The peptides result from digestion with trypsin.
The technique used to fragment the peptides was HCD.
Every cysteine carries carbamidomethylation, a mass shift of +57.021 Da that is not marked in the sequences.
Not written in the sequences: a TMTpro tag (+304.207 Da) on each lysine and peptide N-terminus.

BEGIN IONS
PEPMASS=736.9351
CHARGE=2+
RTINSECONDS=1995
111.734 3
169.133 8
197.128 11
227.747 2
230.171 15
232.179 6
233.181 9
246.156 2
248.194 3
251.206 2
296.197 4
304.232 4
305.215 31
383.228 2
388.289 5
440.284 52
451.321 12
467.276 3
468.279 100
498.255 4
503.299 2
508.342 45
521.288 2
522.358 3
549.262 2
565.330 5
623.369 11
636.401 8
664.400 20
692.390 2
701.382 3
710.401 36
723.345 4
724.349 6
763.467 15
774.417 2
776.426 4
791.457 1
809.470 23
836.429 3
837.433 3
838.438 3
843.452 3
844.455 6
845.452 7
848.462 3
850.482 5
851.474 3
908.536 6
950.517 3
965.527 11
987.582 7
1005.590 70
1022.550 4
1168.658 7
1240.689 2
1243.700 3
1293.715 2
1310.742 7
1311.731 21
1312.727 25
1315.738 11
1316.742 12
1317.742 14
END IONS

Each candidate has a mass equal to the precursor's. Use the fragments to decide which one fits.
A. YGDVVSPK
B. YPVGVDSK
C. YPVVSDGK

Select C (YPVVSDGK).

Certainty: 0.99
Marked peaks: y1 451.321, y2 508.342, y3 623.369, y4 710.401, y5 809.470, y6 908.536, y7 1005.590, y7++ 503.299, b1 468.279, b2 565.330, b3 664.400, b4 763.467, b6 965.527, b7 1022.550, y4-H2O 692.390, y5-H2O 791.457, y7-H2O 987.582, a1 440.284, a3 636.401, PV-CO internal 169.133, PV internal 197.128, PVV internal 296.197, PVVS internal 383.228, PVVSD internal 498.255, intact tag 305.215